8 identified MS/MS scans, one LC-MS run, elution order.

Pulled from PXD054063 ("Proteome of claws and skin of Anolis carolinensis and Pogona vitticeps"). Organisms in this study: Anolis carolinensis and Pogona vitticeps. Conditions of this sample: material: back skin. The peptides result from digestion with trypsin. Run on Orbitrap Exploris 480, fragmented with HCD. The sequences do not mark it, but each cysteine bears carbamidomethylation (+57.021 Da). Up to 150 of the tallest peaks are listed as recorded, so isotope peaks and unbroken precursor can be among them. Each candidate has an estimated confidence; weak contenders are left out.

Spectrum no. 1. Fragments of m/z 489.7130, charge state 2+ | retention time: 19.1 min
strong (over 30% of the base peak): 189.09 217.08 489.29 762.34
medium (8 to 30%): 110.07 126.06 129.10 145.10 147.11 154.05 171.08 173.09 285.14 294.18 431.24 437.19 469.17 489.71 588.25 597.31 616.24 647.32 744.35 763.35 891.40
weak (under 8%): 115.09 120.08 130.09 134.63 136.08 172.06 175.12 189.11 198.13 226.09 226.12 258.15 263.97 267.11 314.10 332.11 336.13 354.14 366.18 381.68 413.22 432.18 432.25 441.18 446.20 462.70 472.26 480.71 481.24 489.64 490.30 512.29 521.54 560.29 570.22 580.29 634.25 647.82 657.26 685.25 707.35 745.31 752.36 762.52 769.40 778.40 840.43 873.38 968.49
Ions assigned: 110.07 (immonium H) | 120.08 (immonium F) | 129.10 (y1-H2O) | 130.09 (y1-NH3) | 147.11 (y1) | 189.09 (a2) | 217.08 (b2) | 267.11 (int EH) | 285.14 (int HF) | 294.18 (y2) | 314.10 (b3-H2O) | 332.11 (b3) | 336.13 (int SEH-H2O) | 354.14 (int SEH) | 381.68 (y6²⁺) | 431.24 (y3) | 437.19 (y7-H2O²⁺) | 446.20 (y7²⁺) | 469.17 (int DSEH) | 480.71 (prec-H2O²⁺) | 560.29 (y4) | 647.32 (y5) | 685.25 (b6) | 745.31 (y6-NH3) | 762.34 (y6) | 763.35 (y6 iso1) | 873.38 (y7-H2O)
Candidate: SEDSEHFK (near certain, 99%)
Chemical formula: C41H59N11O17; Theoretical neutral mass: 977.4090 Da; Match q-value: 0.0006; Observed mass: 977.411 Da

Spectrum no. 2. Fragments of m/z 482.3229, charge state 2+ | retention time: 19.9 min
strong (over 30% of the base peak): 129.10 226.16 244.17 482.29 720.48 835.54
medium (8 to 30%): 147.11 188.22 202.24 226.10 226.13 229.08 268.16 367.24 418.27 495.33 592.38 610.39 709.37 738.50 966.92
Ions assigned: 129.10 (y1-H2O) | 147.11 (y1) | 226.16 (b2) | 244.17 (y2) | 268.16 (int PVA) | 367.24 (int PVAV) | 418.27 (y8²⁺) | 592.38 (int PKPVAV) | 610.39 (y6) | 720.48 (b7) | 738.50 (y7) | 835.54 (y8)
Candidate: KPKPVAVPK (near certain, 99%)
Chemical formula: C46H82N12O10; Theoretical neutral mass: 962.6277 Da; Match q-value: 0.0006; Observed mass: 962.631 Da

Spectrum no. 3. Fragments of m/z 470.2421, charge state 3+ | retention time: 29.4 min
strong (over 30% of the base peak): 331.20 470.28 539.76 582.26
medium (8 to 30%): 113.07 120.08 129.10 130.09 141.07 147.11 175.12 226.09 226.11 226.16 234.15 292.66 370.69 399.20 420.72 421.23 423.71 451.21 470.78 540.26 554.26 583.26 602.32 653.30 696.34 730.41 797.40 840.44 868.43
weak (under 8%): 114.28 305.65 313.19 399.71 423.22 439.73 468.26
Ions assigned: 129.10 (y1-H2O) | 130.09 (y1-NH3) | 147.11 (y1) | 226.11 (b3²⁺) | 226.16 (int PK) | 234.15 (y2) | 292.66 (y6-H2O²⁺) | 313.19 (y3-H2O) | 331.20 (y3) | 423.22 (a3) | 423.71 (b7-H2O²⁺) | 451.21 (b3) | 539.76 (b9²⁺) | 554.26 (a4) | 582.26 (b4) | 583.26 (b4 iso1) | 602.32 (y6) | 730.41 (y7)
Candidate: RYMMPKGVDPSK (near certain, 99%)
Chemical formula: C61H101N17O17S2; Theoretical neutral mass: 1407.7003 Da; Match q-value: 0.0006; Observed mass: 1407.704 Da

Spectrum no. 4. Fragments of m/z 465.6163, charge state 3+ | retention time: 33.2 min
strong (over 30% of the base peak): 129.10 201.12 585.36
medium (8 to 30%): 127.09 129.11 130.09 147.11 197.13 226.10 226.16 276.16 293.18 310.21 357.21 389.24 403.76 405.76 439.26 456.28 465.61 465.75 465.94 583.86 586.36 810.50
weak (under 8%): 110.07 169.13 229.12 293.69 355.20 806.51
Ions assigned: 129.10 (y1-H2O) | 130.09 (y1-NH3) | 147.11 (y1) | 169.13 (int PV-CO) | 197.13 (int PV) | 201.12 (a2) | 226.16 (int PK) | 229.12 (b2) | 276.16 (y2) | 293.18 (y5²⁺) | 293.69 (y5²⁺ iso1) | 310.21 (int PVI) | 357.21 (b3) | 389.24 (y3) | 405.76 (y7²⁺) | 439.26 (b4-NH3) | 456.28 (b4) | 465.61 (prec³⁺) | 465.94 (prec³⁺ iso1) | 583.86 (y10²⁺) | 585.36 (y5) | 810.50 (y7)
Candidate: DLKVEPKPVIEK (near certain, 99%)
Chemical formula: C64H111N15O19; Theoretical neutral mass: 1393.8181 Da; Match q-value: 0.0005; Observed mass: 1393.827 Da

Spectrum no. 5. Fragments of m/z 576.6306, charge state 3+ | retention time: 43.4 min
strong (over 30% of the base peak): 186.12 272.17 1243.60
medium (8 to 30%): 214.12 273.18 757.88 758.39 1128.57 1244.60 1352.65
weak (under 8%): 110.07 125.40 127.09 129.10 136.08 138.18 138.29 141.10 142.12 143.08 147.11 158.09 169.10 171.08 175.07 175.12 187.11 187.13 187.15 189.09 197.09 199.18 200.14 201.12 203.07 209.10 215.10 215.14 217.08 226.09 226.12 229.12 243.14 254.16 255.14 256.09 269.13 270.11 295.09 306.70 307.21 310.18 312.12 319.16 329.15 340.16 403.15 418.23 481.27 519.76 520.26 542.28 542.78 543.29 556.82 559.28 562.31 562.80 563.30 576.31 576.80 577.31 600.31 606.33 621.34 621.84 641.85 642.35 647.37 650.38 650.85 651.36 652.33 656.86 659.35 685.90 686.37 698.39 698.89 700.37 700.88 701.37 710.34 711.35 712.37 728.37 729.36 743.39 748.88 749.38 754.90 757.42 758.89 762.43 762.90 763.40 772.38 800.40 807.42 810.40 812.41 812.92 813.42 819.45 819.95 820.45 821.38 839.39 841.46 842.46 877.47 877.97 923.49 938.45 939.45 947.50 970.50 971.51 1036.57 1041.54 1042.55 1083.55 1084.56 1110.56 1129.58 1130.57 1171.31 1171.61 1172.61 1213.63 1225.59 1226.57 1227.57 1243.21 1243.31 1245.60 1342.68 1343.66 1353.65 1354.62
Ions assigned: 158.09 (y1-NH3) | 175.07 (int DS-CO) | 175.12 (y1) | 186.12 (a2) | 187.11 (int VD-CO) | 187.13 (a2 iso1) | 187.15 (int IT-CO) | 197.09 (b2-NH3) | 203.07 (int DS) | 214.12 (b2) | 215.10 (int VD) | 215.14 (int IT) | 254.16 (y2-H2O) | 255.14 (y2-NH3) | 272.17 (y2) | 273.18 (y2 iso1) | 312.12 (b3-NH3) | 329.15 (b3) | 403.15 (int DSAE) | 556.82 (y9²⁺) | 621.34 (y10²⁺) | 621.84 (y10²⁺ iso1) | 656.86 (y11²⁺) | 700.37 (y12²⁺) | 748.88 (y13-H2O²⁺) | 749.38 (y13-NH3²⁺) | 757.88 (y13²⁺) | 758.39 (y13²⁺ iso1) | 758.89 (y13²⁺ iso2) | 807.42 (y14²⁺) | 839.39 (b8-H2O)
Candidate: NVDSAELQRITNDPR (very likely, 90%)
Chemical formula: C70H118N24O27; Theoretical neutral mass: 1726.8598 Da; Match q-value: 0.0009; Observed mass: 1726.870 Da

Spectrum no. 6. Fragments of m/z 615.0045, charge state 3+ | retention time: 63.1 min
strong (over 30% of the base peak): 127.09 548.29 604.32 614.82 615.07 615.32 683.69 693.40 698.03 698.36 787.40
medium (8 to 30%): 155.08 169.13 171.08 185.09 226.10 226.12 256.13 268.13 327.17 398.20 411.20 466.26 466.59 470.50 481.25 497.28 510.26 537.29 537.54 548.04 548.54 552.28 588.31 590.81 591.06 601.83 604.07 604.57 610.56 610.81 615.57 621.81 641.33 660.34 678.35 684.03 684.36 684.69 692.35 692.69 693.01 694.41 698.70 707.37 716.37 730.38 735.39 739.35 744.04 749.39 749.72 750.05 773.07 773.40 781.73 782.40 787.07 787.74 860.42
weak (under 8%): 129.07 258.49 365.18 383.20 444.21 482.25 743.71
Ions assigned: 185.09 (b2) | 256.13 (b3) | 327.17 (b4) | 383.20 (y4-NH3) | 398.20 (b5) | 411.20 (int PGGAGA) | 497.28 (y5) | 552.28 (b7-H2O) | 601.83 (y14²⁺) | 693.40 (y7) | 694.41 (y7 iso1)
Candidate: [Acetyl]-AAAAATAAPGGAGAVPVPGAPR (very likely, 90%)
Chemical formula: C80H131N25O25; Theoretical neutral mass: 1841.9748 Da; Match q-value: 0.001; Observed mass: 1841.992 Da

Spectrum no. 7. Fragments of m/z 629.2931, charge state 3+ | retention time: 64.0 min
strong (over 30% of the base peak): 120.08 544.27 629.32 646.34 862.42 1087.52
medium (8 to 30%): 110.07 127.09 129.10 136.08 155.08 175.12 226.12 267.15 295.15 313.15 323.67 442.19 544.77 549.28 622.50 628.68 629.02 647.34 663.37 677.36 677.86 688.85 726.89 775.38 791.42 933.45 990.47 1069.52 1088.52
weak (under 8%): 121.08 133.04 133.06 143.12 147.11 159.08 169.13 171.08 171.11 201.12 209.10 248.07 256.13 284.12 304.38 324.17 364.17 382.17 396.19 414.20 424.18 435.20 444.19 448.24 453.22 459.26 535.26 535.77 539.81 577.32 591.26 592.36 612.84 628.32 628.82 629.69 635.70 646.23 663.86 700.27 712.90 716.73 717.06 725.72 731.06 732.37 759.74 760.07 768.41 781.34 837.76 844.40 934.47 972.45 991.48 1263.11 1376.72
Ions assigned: 120.08 (immonium F) | 121.08 (immonium F iso1) | 127.09 (int PG-CO) | 133.04 (immonium C(cam)) | 155.08 (int PG) | 159.08 (int SA) | 175.12 (y1) | 226.12 (int PGA) | 248.07 (int SC) | 267.15 (a2) | 295.15 (b2) | 313.15 (int PGAS) | 323.67 (y5²⁺) | 324.17 (y5²⁺ iso1) | 364.17 (b3-H2O) | 382.17 (b3) | 435.20 (b4-H2O) | 442.19 (int PGASE) | 448.24 (y3) | 453.22 (b4) | 535.26 (y10-H2O²⁺) | 544.27 (y10²⁺) | 544.77 (y10²⁺ iso1) | 549.28 (y4) | 646.34 (y5) | 647.34 (y5 iso1) | 700.27 (b6) | 775.38 (y6) | 781.34 (b7-H2O) | 844.40 (y7-H2O) | 862.42 (y7) | 933.45 (y8) | 972.45 (y9-H2O) | 990.47 (y9) | 991.48 (y9 iso1) | 1069.52 (y10-H2O) | 1087.52 (y10) | 1088.52 (y10 iso1)
Candidate: FFSASCVPGASEPTLCR (near certain, 99%)
Chemical formula: C81H124N22O26S2; Theoretical neutral mass: 1884.8499 Da; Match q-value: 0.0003; Observed mass: 1884.857 Da

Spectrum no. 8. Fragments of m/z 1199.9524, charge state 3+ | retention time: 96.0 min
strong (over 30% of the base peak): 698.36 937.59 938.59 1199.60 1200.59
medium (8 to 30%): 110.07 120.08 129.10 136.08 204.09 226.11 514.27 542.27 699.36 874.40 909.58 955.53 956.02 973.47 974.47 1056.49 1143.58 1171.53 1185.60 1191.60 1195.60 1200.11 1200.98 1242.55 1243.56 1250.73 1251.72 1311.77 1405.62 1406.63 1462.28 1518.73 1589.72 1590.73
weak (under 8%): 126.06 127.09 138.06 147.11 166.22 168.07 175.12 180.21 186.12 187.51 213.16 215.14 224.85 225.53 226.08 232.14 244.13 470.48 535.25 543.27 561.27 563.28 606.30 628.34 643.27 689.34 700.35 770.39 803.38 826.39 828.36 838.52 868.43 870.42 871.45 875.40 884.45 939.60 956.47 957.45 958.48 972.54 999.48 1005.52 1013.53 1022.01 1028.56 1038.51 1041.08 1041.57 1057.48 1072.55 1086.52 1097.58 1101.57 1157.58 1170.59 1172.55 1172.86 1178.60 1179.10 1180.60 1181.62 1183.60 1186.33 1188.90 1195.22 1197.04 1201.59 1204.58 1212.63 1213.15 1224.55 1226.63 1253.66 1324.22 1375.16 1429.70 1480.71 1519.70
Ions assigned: 136.08 (immonium Y) | 175.12 (y1) | 186.12 (a2) | 232.14 (y2) | 514.27 (y5) | 561.27 (int PYSVN) | 698.36 (y7) | 699.36 (y7 iso1) | 838.52 (b7) | 870.42 (y9) | 937.59 (b8) | 938.59 (b8 iso1) | 939.60 (b8 iso2) | 955.53 (b17²⁺) | 956.02 (b17²⁺ iso1) | 1056.49 (y11) | 1224.55 (y13-H2O) | 1242.55 (y13) | 1243.56 (y13 iso1) | 1250.73 (b11) | 1405.62 (y14) | 1589.72 (y16) | 1590.73 (y16 iso1)
Candidate: NVLLERLVPDTPYSVNVVALYADGEGDPSPGQGR (very likely, 90%)
Chemical formula: C158H249N43O53; Theoretical neutral mass: 3596.8111 Da; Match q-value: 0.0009; Observed mass: 3596.835 Da